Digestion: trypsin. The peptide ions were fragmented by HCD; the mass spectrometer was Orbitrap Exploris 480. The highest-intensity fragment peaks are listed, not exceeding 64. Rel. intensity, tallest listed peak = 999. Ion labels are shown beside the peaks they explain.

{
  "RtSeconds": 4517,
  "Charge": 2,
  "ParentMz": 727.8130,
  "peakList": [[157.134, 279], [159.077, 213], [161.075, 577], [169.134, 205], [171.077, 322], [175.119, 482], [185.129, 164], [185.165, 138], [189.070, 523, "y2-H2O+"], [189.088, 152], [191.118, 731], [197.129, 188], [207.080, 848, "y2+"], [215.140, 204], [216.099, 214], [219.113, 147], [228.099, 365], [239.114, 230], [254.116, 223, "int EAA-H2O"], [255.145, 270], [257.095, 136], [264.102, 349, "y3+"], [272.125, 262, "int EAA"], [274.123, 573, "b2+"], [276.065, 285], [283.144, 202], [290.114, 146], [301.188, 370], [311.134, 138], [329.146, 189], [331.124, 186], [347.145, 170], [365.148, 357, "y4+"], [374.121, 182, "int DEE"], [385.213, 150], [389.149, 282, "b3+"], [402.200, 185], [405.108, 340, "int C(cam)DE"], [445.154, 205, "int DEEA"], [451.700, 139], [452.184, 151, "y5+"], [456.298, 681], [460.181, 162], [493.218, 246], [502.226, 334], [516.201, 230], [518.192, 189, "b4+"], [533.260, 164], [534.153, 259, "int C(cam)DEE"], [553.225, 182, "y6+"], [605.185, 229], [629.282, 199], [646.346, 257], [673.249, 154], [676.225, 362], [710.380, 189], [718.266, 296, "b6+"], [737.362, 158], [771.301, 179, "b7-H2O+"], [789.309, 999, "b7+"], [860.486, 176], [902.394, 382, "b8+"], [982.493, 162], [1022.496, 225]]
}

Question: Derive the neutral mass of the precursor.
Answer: Neutral mass: 1453.611 Da; formula: (m/z − 1.00728) × 2.

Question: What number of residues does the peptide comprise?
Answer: Residues: 14.

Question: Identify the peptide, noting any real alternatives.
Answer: LC(cam)DEEAALTSTGMG - 0.99

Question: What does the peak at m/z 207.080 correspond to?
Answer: The m/z 207.080 peak is y2+, meaning the last 2 residues (MG), charge 1+.